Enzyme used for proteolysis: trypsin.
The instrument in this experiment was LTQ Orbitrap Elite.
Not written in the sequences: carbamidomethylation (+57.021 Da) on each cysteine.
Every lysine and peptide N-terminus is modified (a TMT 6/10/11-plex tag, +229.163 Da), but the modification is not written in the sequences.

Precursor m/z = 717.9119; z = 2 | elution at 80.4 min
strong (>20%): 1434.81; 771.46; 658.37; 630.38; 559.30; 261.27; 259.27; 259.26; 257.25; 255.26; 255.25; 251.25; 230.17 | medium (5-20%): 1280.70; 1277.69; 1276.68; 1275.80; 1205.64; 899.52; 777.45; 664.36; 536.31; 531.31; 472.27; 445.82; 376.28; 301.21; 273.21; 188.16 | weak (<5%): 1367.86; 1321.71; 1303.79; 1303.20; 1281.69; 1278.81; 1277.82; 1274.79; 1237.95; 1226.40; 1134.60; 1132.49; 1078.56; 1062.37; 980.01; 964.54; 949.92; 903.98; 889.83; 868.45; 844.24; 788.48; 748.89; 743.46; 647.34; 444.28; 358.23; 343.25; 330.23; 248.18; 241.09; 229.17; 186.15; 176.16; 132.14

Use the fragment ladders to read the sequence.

The neutral mass is 1433.809 Da for the 2+ precursor at m/z 717.9119.

y ladder as read from the C-terminus, with water plus a proton (19.018) as the base:
y1 376.28: +357.26 = K(+229.16)
y2 536.31: +160.03 = C(+57.02)
y3 664.36: +128.05 = Q
y4 777.45: +113.09 = L/I
How far from the last y ion to MH+? 657.37 = residues left unassigned

Series: b; read from: N-terminus; start: a proton (1.007):
b1 301.21: +300.20 = A with the terminal +229.16
b2 358.23: +57.02 = G
b3 472.27: +114.04 = N
b4 559.30: +87.03 = S
b5 658.37: +99.07 = V
b6 771.46: +113.09 = L/I
b7 899.52: +128.06 = Q
Beyond the last b ion, up to the whole peptide (MH+, less water): 517.29 = a gap that may be C(+57.02) + K(+229.16) (this step gives no order)

Match = AGNSVLQCK, mass (calc.) = 1433.807 Da. Caveat: nothing in these steps tells L from I.

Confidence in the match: near certain, 99%
Peak identities:
- 230.17: whole tag
- 658.37: b5
- 559.30: b4
- 1434.81: precursor
- 771.46: b6
- 630.38: a5
- 777.45: y4
- 664.36: y3
- 376.28: y1
- 536.31: y2
- 273.21: a1
- 301.21: b1
- 531.31: a4
- 472.27: b3
- 899.52: b7
- 444.28: a3
- 358.23: b2
- 647.34: y3-NH3
- 743.46: a6
- 330.23: a2